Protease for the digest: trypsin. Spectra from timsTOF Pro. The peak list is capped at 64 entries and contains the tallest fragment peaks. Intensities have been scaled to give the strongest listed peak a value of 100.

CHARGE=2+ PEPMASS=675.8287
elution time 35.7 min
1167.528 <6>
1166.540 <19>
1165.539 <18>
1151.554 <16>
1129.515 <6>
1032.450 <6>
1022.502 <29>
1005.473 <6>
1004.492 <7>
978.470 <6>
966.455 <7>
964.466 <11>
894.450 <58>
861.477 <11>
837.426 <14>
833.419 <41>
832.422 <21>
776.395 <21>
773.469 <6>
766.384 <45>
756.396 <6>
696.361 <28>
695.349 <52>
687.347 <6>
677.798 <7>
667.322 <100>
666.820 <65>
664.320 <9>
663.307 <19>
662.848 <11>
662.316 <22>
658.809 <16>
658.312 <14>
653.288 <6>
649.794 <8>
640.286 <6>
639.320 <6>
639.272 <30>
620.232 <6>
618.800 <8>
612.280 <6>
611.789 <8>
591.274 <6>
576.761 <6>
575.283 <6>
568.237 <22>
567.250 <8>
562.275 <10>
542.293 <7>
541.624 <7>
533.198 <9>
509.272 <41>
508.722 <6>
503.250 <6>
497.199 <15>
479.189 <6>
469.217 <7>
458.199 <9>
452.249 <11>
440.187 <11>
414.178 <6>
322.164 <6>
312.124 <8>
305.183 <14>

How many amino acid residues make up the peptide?
13 residues long.

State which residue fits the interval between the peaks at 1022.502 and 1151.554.
The gap comes to 129.052. The residue that fits is glutamate (E), residue mass 129.043.

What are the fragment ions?
ion	m/z
y(3)	305.18
b(3)-NH3	312.12
y(4)	452.25
b(5)-NH3	497.20
y(10)-NH3++	503.25
y(5)	509.27
b(6)-H2O	567.25
b(6)-NH3	568.24
y(12)++	611.79
b(7)-NH3	639.27
precursor-H2O++	666.82
precursor-NH3++	667.32
y(6)	695.35
y(7)	766.38
y(8)	837.43
y(9)	894.45
y(10)-H2O	1004.49
y(10)-NH3	1005.47
y(10)	1022.50
b(11)-H2O	1129.52
y(11)	1151.55

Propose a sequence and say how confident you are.
QAEQGAAWGFTGK, 99%

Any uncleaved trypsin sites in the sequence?
It has none.